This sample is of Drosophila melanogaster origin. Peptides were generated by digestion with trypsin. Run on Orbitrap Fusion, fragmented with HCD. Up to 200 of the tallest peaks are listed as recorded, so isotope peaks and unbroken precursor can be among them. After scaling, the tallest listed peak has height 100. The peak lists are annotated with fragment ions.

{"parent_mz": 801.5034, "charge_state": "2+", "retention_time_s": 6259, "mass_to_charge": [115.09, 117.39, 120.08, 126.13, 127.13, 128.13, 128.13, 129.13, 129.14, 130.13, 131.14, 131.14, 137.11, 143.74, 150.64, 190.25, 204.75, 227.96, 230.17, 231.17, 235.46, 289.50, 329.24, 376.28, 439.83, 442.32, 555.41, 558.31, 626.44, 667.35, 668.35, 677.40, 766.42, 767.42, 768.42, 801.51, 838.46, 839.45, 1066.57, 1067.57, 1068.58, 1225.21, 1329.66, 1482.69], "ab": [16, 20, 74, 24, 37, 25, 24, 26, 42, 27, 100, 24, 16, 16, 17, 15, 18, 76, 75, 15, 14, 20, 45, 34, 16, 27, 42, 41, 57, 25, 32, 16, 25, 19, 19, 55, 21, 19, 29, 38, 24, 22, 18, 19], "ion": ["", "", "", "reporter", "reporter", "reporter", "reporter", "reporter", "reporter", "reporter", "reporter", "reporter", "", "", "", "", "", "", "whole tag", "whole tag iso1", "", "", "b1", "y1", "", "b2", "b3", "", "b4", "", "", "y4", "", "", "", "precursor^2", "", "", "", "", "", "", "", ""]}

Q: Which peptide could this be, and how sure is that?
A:
#1 [TMT6plex]-VLLAWIDSVK[TMT6plex] | high